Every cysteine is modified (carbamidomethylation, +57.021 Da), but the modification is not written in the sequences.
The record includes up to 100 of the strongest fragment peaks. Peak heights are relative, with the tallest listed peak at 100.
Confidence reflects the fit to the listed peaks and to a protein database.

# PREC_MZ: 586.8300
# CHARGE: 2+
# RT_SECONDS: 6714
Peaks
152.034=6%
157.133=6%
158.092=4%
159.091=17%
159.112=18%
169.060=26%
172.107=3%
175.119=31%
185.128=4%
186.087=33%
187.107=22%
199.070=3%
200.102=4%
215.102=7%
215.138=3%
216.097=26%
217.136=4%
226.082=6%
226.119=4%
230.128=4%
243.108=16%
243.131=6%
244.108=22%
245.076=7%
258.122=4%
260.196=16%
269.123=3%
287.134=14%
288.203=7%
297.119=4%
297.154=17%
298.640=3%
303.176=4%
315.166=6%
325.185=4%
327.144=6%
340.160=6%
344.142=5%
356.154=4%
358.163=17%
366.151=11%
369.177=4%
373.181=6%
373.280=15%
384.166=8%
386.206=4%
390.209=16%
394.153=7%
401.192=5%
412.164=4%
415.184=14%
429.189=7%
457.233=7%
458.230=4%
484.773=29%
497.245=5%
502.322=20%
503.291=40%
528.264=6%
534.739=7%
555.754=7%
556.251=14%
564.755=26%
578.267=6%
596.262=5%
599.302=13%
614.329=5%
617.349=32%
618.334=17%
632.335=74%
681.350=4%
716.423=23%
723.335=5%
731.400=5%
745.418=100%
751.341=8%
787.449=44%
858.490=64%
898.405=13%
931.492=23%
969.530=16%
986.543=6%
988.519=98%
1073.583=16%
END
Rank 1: VSQAAVDELLK
Estimated confidence: 99%
Mods: none
Molecular formula: C51H89N13O18
Calculated monoisotopic mass: 1171.6449 Da
Error: +0.5 ppm
Matched intensity: 33%
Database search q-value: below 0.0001
Source protein: Pyruvate kinase (pykA, Q9HW72)
Protein positions: 436-446
Taxon: Pseudomonas aeruginosa
Neutral mass: 1171.645 Da
Fragment assignments: y8 858.490, y7 787.449, y5 617.349, y9-H2O++ 484.773, y6 716.423, b2 187.107, y4 502.322, a2 159.112, b3-H2O 297.154, int DEL 358.163, y2 260.196, y9-NH3 969.530, y10 1073.583, y3 373.280, int SQA 287.134, int AVDE 415.184, b5 457.233, y9 986.543, b3 315.166, int VDE 344.142, b4 386.206, b4-NH3 369.177, int SQA-H2O 269.123
Probably mixed in: GQGWIELSGAR/2 at m/z 587.30, with y1 175.119, b2 186.087, b3 243.108, y3 303.176, y4 390.209, b4 429.189, y5 503.291, y6 632.335, y7 745.418, y8 931.492, y9 988.519

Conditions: Taxon: Pseudomonas aeruginosa PAO1. The sample: material: cells; medium: M9 minimal medium; time: 16 h (mid-log phase). The protein sample was treated with trypsin for digestion. Instrument = Q Exactive.